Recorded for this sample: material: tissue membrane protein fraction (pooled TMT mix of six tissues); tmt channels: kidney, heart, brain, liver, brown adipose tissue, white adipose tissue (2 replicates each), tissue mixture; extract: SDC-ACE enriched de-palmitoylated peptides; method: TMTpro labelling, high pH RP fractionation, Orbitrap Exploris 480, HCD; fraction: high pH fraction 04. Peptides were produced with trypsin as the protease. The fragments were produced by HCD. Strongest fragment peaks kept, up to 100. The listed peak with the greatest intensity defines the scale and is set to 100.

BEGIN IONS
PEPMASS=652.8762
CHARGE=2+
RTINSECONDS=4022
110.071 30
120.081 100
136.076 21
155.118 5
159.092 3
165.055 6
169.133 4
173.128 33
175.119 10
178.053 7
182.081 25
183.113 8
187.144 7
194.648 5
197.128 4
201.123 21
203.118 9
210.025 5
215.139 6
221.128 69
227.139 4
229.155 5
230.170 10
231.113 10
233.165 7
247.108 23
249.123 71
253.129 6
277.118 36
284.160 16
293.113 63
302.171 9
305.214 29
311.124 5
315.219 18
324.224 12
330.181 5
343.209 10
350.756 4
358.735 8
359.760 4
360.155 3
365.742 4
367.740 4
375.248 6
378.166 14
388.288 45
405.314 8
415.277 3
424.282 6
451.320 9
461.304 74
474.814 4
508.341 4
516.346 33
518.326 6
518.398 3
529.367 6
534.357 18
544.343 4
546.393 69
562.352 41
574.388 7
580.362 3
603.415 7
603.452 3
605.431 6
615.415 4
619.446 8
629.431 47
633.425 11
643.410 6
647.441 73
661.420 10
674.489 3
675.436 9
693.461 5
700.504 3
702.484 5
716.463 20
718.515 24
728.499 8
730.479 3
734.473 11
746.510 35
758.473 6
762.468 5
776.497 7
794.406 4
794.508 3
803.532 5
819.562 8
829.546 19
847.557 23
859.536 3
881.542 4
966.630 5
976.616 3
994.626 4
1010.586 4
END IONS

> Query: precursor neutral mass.
1303.738 Da, which is the difference m/z − 1.00728 multiplied by 2.

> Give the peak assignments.
- 182.081: y1+ +Y
- 311.124: y2+ +E
- 546.393: b2+ +IK[TMTpro]
- 647.441: b3+ +T
- 746.510: b4+ +V
- 847.557: b5+ +T
- 424.282: b5++
- 994.626: b6+ +F
- 293.113: y2-H2O+
- 529.367: b2-NH3+
- 629.431: b3-H2O+
- 728.499: b4-H2O+
- 829.546: b5-H2O+
- 415.277: b5-H2O++
- 976.616: b6-H2O+
- 518.398: a2+
- 619.446: a3+
- 718.515: a4+
- 819.562: a5+
- 966.630: a6+
- 284.160: internal TVT-H2O
- 302.171: internal TVT
- 360.155: internal TFE-H2O
- 378.166: internal TFE
- 615.415: internal K[TMTpro]TV-H2O
- 633.425: internal K[TMTpro]TV
- 734.473: internal K[TMTpro]TVT
- 120.081: imm F
- 136.076: imm Y
- 305.214: tag ion

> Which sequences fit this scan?
IK[TMTpro]TVTFEY - 99%

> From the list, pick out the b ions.
b2, b3, b4, b5 and b6.

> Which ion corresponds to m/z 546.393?
m/z: 546.393 | Ion: b2+ | Description: the first 2 residues (IK), charge 1+

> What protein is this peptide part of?
Cytosolic 10-formyltetrahydrofolate dehydrogenase (Aldh1l1, Q8R0Y6, Mus musculus), residues 895 to 902.

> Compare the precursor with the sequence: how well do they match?
Calculation gives m/z 652.8747, hence an error of +2.3 ppm.